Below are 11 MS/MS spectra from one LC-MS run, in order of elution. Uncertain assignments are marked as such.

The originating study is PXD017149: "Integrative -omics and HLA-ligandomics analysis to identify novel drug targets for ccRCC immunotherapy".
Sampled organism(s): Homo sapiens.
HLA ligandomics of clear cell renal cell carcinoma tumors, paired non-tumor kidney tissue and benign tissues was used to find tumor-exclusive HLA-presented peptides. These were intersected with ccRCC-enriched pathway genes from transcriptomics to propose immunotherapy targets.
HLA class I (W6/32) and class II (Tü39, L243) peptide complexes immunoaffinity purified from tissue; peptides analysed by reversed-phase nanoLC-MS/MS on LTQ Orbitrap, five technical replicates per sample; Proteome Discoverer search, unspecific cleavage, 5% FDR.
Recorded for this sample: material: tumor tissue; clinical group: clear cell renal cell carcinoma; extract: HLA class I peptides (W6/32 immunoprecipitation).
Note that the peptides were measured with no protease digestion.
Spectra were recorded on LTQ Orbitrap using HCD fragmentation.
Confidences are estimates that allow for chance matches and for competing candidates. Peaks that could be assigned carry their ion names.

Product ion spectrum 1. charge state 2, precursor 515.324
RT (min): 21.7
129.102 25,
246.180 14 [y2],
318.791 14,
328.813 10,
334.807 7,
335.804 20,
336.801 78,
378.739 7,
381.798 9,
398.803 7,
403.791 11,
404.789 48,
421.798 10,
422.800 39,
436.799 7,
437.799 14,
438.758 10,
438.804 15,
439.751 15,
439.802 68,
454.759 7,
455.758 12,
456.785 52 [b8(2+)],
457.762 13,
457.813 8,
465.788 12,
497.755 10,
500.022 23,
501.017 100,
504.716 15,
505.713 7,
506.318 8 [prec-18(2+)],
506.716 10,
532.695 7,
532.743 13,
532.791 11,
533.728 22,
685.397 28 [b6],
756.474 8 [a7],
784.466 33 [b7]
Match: GRTKLEVKV
Confidence: 90%
Mods: none | Bonds covered: 3 of 8

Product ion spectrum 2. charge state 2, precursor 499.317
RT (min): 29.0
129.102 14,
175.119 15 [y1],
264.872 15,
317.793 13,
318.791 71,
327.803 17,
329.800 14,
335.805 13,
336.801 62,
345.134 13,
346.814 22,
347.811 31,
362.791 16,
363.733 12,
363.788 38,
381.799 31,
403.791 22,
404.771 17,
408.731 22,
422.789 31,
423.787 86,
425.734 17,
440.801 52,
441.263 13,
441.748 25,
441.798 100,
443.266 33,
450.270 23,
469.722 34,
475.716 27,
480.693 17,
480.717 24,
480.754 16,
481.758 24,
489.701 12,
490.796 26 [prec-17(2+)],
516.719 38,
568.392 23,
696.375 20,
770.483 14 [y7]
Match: ARIAQLVAR
Confidence: 50%
Next best: another sequence or form [50%]

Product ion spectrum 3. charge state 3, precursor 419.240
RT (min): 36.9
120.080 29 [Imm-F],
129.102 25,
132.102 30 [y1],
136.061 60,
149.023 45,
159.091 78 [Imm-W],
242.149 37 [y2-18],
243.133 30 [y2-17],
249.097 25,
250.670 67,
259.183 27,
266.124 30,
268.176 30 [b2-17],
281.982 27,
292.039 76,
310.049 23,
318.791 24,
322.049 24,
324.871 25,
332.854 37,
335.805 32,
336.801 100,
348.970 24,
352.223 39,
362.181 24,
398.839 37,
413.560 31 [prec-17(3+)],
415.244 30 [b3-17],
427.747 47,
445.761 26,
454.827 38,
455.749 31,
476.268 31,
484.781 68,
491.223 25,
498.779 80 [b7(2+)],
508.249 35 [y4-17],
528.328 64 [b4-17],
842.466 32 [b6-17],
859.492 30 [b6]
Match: KRFLWQHQL
Confidence: 90%
Mods: none | Bonds covered: 3 of 8

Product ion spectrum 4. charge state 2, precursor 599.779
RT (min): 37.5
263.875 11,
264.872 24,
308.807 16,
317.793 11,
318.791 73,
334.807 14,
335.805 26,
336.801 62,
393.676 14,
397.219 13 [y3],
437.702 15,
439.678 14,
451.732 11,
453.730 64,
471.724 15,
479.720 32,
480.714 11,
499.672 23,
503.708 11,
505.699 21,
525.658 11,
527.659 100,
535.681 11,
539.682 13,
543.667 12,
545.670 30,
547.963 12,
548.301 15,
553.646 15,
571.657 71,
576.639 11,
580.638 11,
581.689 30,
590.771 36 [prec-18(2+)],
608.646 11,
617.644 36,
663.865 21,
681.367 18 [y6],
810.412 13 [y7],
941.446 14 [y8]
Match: QEMEGNLHQL
Confidence: 90%
Mods: none | Bonds covered: 4 of 9

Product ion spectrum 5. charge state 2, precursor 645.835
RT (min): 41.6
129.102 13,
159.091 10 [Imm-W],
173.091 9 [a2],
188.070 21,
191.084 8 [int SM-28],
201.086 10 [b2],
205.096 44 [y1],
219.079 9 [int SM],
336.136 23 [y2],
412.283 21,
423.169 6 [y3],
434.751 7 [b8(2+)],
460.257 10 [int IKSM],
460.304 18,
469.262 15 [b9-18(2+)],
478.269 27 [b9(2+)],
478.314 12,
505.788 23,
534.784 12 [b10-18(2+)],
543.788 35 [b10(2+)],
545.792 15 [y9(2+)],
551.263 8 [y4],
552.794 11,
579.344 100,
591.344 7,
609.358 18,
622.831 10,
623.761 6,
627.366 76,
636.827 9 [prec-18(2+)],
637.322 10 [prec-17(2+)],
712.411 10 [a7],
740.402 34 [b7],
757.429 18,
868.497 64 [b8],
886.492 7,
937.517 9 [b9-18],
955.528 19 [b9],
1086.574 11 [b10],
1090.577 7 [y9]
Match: AEGVRNIKSMW
Confidence: 99%
Mods: none | Bonds covered: 5 of 10

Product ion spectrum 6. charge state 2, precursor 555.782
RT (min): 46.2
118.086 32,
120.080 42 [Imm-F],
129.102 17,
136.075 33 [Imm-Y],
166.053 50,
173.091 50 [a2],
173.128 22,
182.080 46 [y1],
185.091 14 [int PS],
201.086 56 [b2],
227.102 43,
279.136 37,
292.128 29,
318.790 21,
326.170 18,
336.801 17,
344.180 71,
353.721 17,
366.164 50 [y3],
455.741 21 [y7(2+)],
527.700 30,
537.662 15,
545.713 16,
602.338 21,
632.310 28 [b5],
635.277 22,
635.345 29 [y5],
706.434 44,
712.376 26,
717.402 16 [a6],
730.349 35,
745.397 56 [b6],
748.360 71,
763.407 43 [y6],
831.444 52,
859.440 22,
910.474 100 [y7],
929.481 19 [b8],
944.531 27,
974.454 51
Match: AEFQRLPSY
Confidence: 99%
Mods: none | Bonds covered: 6 of 8

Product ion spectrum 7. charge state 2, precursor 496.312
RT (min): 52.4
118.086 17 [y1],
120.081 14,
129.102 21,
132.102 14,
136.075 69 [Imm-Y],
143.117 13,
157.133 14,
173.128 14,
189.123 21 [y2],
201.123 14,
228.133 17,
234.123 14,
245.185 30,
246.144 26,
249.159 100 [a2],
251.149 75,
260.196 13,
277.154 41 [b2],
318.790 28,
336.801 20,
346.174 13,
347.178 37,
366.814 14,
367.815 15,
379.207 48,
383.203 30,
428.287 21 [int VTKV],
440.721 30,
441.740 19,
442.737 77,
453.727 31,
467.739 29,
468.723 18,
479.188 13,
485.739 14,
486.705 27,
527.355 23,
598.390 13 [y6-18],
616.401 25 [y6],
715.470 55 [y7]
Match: YLVTKVVAV
Confidence: 99%
Mods: none | Bonds covered: 4 of 8

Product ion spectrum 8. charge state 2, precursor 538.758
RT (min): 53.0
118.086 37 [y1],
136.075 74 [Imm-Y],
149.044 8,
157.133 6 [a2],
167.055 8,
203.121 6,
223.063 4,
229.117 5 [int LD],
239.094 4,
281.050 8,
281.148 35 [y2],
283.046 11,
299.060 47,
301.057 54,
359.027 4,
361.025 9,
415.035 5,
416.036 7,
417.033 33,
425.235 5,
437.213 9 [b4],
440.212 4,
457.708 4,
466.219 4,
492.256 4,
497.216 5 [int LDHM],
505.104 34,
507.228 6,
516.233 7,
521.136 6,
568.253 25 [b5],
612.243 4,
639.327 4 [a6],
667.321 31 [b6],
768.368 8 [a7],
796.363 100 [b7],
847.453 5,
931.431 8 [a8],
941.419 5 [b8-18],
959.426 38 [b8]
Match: ALDHMVEYV
Confidence: 99%
Mods: none | Bonds covered: 5 of 8

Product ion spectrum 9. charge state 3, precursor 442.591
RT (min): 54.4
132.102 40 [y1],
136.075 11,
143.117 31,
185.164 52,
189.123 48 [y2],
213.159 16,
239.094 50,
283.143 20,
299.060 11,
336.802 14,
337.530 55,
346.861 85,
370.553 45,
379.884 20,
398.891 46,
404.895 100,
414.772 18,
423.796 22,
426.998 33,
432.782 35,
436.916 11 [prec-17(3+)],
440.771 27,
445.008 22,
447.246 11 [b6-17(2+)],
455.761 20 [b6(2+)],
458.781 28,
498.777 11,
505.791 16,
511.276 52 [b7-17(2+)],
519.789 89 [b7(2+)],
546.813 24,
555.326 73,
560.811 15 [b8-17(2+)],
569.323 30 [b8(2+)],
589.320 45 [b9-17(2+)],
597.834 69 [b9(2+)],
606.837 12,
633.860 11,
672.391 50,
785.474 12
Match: RRFRFFQVGL
Confidence: 90%
Mods: none | Bonds covered: 4 of 9

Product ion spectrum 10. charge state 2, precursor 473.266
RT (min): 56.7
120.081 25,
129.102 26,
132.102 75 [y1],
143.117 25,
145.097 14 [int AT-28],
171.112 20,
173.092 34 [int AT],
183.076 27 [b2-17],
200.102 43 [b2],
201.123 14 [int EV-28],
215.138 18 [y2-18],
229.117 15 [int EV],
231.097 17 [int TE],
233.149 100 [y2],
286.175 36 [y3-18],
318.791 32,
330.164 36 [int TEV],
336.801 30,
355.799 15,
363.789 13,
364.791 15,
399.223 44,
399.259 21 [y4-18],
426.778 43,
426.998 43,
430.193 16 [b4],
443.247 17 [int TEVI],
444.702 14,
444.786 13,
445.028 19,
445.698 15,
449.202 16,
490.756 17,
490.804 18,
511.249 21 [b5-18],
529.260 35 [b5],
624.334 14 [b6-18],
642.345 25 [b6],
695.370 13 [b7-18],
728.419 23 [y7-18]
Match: AQTEVIATL
Confidence: 99%
Mods: none | Bonds covered: 6 of 8

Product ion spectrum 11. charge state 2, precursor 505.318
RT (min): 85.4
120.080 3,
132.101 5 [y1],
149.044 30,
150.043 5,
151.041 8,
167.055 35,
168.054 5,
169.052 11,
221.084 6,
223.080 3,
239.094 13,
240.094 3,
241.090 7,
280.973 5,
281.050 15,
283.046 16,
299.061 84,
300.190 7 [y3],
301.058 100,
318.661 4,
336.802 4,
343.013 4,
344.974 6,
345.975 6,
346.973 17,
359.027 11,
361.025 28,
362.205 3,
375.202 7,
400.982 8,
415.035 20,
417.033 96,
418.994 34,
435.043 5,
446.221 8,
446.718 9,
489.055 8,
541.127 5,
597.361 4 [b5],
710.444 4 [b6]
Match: LLLQEIPAI
Confidence: 40%
Next best: LLEQLLPAL [20%]; another sequence or form [40%]
The evidence is split between these peptides.